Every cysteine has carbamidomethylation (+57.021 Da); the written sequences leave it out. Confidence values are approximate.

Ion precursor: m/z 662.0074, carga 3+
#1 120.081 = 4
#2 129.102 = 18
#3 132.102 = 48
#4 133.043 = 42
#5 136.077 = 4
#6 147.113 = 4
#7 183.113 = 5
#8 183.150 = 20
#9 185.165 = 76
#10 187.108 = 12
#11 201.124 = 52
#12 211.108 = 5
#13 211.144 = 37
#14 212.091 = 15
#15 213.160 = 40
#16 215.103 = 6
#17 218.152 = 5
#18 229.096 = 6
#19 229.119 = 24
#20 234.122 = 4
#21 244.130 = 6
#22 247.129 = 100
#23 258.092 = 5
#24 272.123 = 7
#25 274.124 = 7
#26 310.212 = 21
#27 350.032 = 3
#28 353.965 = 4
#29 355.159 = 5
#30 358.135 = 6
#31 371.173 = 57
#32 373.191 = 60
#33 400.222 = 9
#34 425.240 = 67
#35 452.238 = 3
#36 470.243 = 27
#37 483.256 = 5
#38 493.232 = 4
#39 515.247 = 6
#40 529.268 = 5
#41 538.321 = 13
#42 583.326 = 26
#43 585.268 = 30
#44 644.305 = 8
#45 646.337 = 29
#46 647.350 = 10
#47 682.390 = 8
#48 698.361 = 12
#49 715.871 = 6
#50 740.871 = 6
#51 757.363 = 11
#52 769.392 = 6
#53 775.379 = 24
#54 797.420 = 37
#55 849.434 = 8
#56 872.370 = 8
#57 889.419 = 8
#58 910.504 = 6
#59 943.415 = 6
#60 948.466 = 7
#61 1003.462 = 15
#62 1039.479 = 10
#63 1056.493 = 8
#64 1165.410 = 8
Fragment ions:
m/z 132.102: y1
m/z 247.129: y2
m/z 646.337: y6
m/z 775.379: y7
m/z 889.419: y8
m/z 1003.462: y9
m/z 213.160: b2
m/z 373.191: b3
m/z 470.243: b4
m/z 583.326: b5
m/z 682.390: b6
m/z 797.420: b7
m/z 910.504: b8
m/z 229.119: y2-18
m/z 757.363: y7-18
m/z 493.232: y9-18^2
m/z 1056.493: y10-18
m/z 452.238: b4-18
m/z 185.165: a2
m/z 183.150: internal PL-28
m/z 187.108: internal VD-28
m/z 211.144: internal PL
m/z 215.103: internal VD
m/z 244.130: internal KD
m/z 258.092: internal CP
m/z 272.123: internal DGV
m/z 274.124: internal IC
m/z 310.212: internal PLV
m/z 358.135: internal NNE
m/z 371.173: internal ICP
m/z 425.240: internal PLVD
m/z 538.321: internal PLVDL
m/z 133.043: immonium C(cam)
Peptide matches:
  VICPLVDLANNEKDGVDL (confidence 0.99)
Chemical formula: C85H142N22O30S
Calculated monoisotopic mass: 1982.9983 Da
Share of listed intensity explained: 75%
Backbone bonds with an ion: 13 of 17
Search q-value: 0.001

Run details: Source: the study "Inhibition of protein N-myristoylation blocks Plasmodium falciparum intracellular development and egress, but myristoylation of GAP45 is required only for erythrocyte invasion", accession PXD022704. The sample was sourced from Plasmodium falciparum 3D7. Saponin-lysed parasites; YnMyr-labelled proteins clicked to AzTB biotin, neutravidin-enriched, reduced, alkylated, on-bead trypsin digested, StageTip desalted; nanoLC C18 50 cm, Q Exactive DDA HCD, label-free quantification. Sample details: strain: 3D7; material: schizont-stage parasites (saponin-lysed infected erythrocytes); treatment: vehicle (DMSO); time: 11 hours labelling, 34 to 45 hours post-invasion; medium: RPMI 1640 with Albumax II; extract: YnMyr-labelled proteins, neutravidin enriched. The digest was prepared with trypsin. Note that the instrument was Q Exactive.